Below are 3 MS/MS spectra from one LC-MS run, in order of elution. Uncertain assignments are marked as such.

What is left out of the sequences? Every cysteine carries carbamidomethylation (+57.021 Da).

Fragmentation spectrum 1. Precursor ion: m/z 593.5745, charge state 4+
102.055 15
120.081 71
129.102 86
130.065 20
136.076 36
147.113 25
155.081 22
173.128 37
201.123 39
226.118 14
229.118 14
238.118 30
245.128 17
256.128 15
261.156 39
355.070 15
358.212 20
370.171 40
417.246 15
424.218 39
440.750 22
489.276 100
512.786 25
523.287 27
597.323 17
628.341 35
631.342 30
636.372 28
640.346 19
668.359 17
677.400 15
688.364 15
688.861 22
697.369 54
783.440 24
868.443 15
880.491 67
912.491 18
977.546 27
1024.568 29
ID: KPEELKDLAPGTNPPFLVYNK picked at isotope +1
Estimated probability: 90%
Cleavages seen: 11 of 20
Taxon: Homo sapiens
Fragment assignments:
Imm-E 102.06
Imm-F 120.08
y1-H2O 129.10
Imm-Y 136.08
y1 147.11
internal PG 155.08
internal DL-CO 201.12
internal APG 226.12
internal DL 229.12
internal PGT-H2O 238.12
internal PF 245.13
internal PGT 256.13
y2 261.16
internal PFL 358.21
internal PGTN 370.17
y3 424.22
y7++ 440.75
y8++ 489.28
b9++ 512.79
y4 523.29
b5 597.32
b12-H2O++ 631.34
y5 636.37
b12++ 640.35
b13-H2O++ 688.36
b13-NH3++ 688.86
b13++ 697.37
y6 783.44
y7 880.49
y8 977.55
b9 1024.57

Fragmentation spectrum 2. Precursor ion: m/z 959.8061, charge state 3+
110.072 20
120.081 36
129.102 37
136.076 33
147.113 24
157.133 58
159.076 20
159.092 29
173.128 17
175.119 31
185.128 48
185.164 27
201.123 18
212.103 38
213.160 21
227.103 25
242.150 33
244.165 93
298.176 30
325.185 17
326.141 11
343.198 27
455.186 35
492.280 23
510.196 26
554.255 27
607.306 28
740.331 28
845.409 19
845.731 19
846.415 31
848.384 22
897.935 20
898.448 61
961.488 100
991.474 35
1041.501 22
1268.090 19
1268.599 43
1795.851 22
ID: ALGTPNNEVWPEVESLQDYKN(+0.98)TFPK
Estimated probability: 90%
Cleavages seen: 9 of 24
Taxon: Homo sapiens
Fragment assignments:
Imm-F 120.08
y1-H2O 129.10
Imm-Y 136.08
y1 147.11
a2 157.13
internal GT 159.08
Imm-W 159.09
internal SL-CO 173.13
b2 185.13
internal SL 201.12
internal PN 212.10
internal PE 227.10
b3 242.15
y2 244.17
b4-H2O 325.19
b4 343.20
internal PNNE 455.19
y4 492.28
internal PNNEV 554.26
y5 607.31
internal PNNEVW 740.33
y15++ 898.45
y16++ 991.47
y21++ 1268.09
y21++ M+1 1268.60
y15 1795.85

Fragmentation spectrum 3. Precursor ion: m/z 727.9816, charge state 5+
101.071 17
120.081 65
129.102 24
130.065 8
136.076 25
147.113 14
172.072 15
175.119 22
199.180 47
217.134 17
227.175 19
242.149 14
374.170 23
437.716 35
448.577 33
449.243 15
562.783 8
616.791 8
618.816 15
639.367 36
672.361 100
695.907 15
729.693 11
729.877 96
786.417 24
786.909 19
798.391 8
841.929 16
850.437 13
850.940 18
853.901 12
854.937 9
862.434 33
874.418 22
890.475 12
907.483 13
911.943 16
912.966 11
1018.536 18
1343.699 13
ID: LTRPGSSYFNLNPFEVLQIDPEVTDEEIKKR picked at isotope +1
Estimated probability: 70%
Also possible: LTRPGSSYFNLN(+0.98)PFEVLQIDPEVTDEEIKKR - 10%; LTRPGSSYFNLNPFEVLQ(+0.98)IDPEVTDEEIKKR - 5%
Taxon: Homo sapiens
Fragment assignments (first sequence):
Imm-Q 101.07
Imm-F 120.08
Imm-Y 136.08
y1 175.12
internal LQ 242.15
internal PFE 374.17
y11+++ 448.58
b11++ 618.82
y11++ 672.36
y12++ 729.88
y13++ 786.42
y14-NH3++ 841.93
y14++ 850.44
y14++ M+1 850.94
b15-NH3++ 853.90
b8 862.43
b16++ 911.94
y8 1018.54
y11 1343.70

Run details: The origin of the sample is Homo sapiens. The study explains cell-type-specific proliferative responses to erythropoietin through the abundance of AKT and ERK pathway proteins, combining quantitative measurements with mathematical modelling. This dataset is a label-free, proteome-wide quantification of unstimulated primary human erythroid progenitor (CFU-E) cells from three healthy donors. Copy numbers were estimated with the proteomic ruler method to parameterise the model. Recorded for this sample: strain: primary erythroid progenitor (CFU-E) cells; material: whole cell lysate; clinical group: healthy donor; treatment: unstimulated, growth factor deprived; method: label-free LC-MS/MS, Q Exactive. Proteins were digested with trypsin. Fragmentation technique: HCD.